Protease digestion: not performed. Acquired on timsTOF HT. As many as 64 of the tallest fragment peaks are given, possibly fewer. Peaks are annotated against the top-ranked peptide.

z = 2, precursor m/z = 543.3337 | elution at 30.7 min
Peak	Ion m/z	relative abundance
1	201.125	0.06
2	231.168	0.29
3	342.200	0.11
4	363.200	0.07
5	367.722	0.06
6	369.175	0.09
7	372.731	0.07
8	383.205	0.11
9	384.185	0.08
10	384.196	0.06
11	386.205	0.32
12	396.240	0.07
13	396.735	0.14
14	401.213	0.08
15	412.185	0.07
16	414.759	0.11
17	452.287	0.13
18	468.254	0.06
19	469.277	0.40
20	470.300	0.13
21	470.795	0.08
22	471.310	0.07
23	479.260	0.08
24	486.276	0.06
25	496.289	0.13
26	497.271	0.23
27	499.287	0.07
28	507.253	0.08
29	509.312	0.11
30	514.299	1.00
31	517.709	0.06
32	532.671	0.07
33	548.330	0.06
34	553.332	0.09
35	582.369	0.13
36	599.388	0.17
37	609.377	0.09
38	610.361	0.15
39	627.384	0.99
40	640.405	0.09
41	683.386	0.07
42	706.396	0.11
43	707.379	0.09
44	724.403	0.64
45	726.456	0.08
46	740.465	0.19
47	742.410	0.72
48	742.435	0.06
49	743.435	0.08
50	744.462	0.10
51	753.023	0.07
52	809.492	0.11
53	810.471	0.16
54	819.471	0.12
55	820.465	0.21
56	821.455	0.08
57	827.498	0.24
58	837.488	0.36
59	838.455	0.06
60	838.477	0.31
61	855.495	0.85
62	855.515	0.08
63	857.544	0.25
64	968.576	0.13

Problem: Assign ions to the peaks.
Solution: 231.168 is y_2, 744.462 is y_7, 372.731 is y_7^2, 857.544 is y_8, 342.200 is b_3, 470.300 is b_4, 742.410 is b_7, 855.495 is b_8, 968.576 is b_9, 726.456 is y_7-H2O, 452.287 is b_4-H2O, 553.332 is b_5-H2O, 724.403 is b_7-H2O, 363.200 is b_7-NH3^2, 837.488 is b_8-H2O, 838.477 is b_8-NH3, 201.125 is a_2, 827.498 is a_8, 386.205 is internal TNGL, 401.213 is internal KTNG

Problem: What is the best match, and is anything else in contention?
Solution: EVLKTNGLLV 99%

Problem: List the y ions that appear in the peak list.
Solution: y2, y7 and y8.

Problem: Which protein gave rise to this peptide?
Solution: Large ribosomal subunit protein uL13 (Rpl13a, P19253), residues 194 to 203 (not unique: other genes encoding it, 1).

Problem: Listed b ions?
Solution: b3, b4, b7, b8 and b9.

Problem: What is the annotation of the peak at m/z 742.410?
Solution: m/z 742.410 is assigned as b_7, that is, the first 7 residues (EVLKTNG), charge 1+.